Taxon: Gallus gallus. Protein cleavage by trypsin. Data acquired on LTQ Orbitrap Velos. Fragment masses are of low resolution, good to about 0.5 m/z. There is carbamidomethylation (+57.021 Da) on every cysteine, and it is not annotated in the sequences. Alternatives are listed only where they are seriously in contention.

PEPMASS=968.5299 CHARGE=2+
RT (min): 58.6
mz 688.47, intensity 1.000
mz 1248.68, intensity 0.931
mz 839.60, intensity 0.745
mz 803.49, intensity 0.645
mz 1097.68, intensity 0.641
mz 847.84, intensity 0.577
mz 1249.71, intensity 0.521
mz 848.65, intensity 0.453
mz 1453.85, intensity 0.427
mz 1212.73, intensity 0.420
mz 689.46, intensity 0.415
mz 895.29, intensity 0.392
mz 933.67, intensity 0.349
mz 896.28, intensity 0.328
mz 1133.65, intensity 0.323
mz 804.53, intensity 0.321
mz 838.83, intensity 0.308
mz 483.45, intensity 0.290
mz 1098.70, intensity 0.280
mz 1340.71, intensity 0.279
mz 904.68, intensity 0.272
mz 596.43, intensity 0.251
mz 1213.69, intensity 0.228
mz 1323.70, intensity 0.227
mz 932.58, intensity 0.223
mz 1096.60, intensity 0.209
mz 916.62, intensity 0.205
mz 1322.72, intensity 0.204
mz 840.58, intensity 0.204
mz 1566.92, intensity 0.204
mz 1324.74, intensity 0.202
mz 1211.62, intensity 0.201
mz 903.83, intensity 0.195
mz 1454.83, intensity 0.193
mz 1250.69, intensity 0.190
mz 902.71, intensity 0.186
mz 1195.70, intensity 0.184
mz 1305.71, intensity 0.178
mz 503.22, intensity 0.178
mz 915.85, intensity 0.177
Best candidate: IQKLLQDFFN[Deamidated]GKELNK
Match probability: 99%
Modifications: deamidation on N10
Monoisotopic mass: 1935.0466 Da
Share of listed intensity explained: 75%
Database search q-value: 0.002
Observed mass: 1935.045 Da
Identified fragments: {"y6": 688.47, "b10": 1248.68, "b7": 839.60, "y7": 803.49, "y9": 1097.68, "y14++": 847.84, "b10 isotope": 1249.71, "y12": 1453.85, "y10": 1212.73, "y6 isotope": 689.46, "b9": 1133.65, "y7 isotope": 804.53, "b4": 483.45, "y9 isotope": 1098.70, "y11": 1340.71, "b5": 596.43, "y10 isotope": 1213.69, "y11-NH3": 1323.70, "y8-H2O": 932.58, "y11-H2O": 1322.72, "b7 isotope": 840.58, "y13": 1566.92, "y11-NH3 isotope": 1324.74, "y12 isotope": 1454.83, "y10-NH3": 1195.70, "b11": 1305.71, "y4": 503.22}